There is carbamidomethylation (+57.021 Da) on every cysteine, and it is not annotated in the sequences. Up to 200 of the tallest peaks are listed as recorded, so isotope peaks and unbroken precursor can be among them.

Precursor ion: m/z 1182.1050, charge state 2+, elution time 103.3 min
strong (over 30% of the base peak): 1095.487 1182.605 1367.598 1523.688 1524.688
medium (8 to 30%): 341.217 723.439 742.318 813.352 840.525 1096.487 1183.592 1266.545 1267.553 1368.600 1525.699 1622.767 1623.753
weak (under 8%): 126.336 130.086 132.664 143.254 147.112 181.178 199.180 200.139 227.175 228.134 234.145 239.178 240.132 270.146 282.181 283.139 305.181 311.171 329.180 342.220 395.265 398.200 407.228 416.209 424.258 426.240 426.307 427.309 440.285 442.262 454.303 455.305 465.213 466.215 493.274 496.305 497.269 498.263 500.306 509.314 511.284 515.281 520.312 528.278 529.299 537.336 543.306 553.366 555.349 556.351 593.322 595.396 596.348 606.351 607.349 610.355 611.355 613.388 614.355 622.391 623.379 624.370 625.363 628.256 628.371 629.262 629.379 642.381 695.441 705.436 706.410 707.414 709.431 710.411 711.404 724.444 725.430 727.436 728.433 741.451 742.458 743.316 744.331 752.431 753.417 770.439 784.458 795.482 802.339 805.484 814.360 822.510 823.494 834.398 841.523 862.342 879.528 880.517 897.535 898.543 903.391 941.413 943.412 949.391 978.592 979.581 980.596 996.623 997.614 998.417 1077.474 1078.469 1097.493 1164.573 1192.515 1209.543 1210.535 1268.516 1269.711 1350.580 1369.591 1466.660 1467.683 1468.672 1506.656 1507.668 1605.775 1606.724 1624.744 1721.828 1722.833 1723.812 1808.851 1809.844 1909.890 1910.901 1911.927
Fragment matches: 147.112 (y1), 234.145 (y2), 305.181 (y3), 465.213 (y4), 742.318 (y6), 813.352 (y7), 941.413 (y8), 998.417 (y9), 1095.487 (y10), 1209.543 (y11), 1266.545 (y12), 1367.598 (y13), 1466.660 (y14), 1523.688 (y15), 1622.767 (y16), 1721.828 (y17), 1808.851 (y18), 1909.890 (y19), 227.175 (b2), 341.217 (b3), 454.303 (b4), 555.349 (b5), 642.381 (b6), 741.451 (b7), 840.525 (b8), 897.535 (b9), 996.623 (b10), 130.086 (y1-17), 1077.474 (y10-18), 1078.469 (y10-17), 1192.515 (y11-17), 1350.580 (y13-17), 1506.656 (y15-17), 537.336 (b5-18), 624.370 (b6-18), 625.363 (b6-17), 723.439 (b7-18), 822.510 (b8-18), 823.494 (b8-17), 879.528 (b9-18), 880.517 (b9-17), 978.592 (b10-18), 979.581 (b10-17), 199.180 (a2), 426.307 (a4), 200.139 (internal-IN-28), 228.134 (internal-IN), 283.139 (internal-PGQ), 311.171 (internal-NIT-18), 329.180 (internal-NIT), 442.262 (internal-INIT), 342.220 (b3+i), 427.309 (a4+i), 455.305 (b4+i), 466.215 (y4+i), 556.351 (b5+i), 724.444 (b7-18+i), 742.458 (b7+i), 743.316 (y6+i), 814.360 (y7+i), 841.523 (b8+i), 898.543 (b9+i), 1096.487 (y10+i), 1097.493 (y10+2i), 1267.553 (y12+i), 1368.600 (y13+i), 1507.668 (y15-17+i), 1524.688 (y15+i), 1525.699 (y15+2i), 1722.833 (y17+i), 1809.844 (y18+i), 1910.901 (y19+i)
Putative peptide: IINITSVVGVTGNPGQANYCASK
Confidence in the match: 0.99
Formula: C101H167N29O34S
Monoisotopic mass: 2362.1951 Da
Bonds covered: 20 of 22

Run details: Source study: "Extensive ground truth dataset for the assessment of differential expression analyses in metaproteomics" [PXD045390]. The peptides result from digestion with trypsin. Measured on Orbitrap Exploris 480 (HCD).